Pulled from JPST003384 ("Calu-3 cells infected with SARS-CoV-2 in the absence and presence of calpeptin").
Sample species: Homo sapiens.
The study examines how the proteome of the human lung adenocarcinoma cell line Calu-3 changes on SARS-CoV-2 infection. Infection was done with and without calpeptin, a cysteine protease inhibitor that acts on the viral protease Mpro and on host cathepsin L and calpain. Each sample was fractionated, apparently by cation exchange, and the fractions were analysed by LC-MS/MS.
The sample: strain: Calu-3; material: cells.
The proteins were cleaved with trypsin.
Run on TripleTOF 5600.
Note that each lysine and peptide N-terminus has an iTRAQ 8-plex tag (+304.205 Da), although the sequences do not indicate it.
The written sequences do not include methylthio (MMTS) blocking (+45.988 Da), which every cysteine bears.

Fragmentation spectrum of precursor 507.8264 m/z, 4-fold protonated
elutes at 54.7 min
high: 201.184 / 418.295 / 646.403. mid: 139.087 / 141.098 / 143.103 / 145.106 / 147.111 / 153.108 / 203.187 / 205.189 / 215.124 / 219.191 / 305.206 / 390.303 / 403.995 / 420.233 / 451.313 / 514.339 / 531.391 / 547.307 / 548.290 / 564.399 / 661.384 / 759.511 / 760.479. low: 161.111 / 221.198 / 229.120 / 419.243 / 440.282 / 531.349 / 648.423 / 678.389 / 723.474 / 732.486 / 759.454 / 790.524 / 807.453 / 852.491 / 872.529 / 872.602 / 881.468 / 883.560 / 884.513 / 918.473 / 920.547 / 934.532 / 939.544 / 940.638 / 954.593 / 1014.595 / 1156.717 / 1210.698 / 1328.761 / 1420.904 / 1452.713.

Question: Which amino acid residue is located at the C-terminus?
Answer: Lysine (K)

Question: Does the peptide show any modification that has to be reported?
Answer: The answer is no.

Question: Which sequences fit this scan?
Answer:
1. ILDLIESGKK (99%)

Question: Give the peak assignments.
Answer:
  451.31 y1 +K
  940.64 y3 +GK
  514.34 y4²⁺ +S
  1156.72 y5 +E
  418.30 b1 +I
  531.39 b2 +L
  646.40 b3 +D
  390.30 a1